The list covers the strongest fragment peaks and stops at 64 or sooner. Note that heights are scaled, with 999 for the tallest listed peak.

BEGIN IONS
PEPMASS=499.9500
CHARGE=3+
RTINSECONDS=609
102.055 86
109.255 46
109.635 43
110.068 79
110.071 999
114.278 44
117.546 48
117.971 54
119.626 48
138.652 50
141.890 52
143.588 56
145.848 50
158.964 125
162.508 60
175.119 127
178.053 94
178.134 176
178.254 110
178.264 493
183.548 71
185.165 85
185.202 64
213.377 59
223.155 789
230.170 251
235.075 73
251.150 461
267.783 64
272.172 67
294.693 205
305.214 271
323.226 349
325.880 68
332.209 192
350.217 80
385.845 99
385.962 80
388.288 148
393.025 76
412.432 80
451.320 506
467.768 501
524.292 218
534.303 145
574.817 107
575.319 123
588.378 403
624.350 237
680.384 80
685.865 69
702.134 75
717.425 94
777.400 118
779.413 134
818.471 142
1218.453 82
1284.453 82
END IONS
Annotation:
| m/z | ion |
|---|---|
| 451.320 | y_1+ +K(tmtpro) |
| 588.378 | y_2+ +H |
| 294.693 | y_2++ |
| 717.425 | y_3+ +E |
| 818.471 | y_4+ +T |
| 524.292 | y_6++ +TQ |
| 574.817 | y_7++ +T |
| 624.350 | y_8++ +V |
| 251.150 | b_2+ +HL |
| 350.217 | b_3+ +V |
| 332.209 | b_3-H2O+ |
| 534.303 | b_5-H2O+ |
| 223.155 | a_2+ |
| 102.055 | imm. E |
| 110.071 | imm. H |
| 305.214 | tag ion |
| 575.319 | y_7++ iso1 |
Leading candidate: HLVTTQTEHK(tmtpro)
ID confidence: 99%
PTMs: a TMTpro tag on K10; Formula: C59[13C]7H109N17[15N]2O20; Monoisotopic mass: 1496.8272 Da; Matched intensity: 53%; Bonds covered: 7 of 9; Species: Mus musculus; Observed mass: 1496.828 Da; Residues the ladder does not order: H1-L2, T5-Q6

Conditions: Organism: Mus musculus. The sample: material: heart. Protein digestion was performed with trypsin. The peptide ions were fragmented by HCD; the mass spectrometer was Orbitrap Fusion Lumos.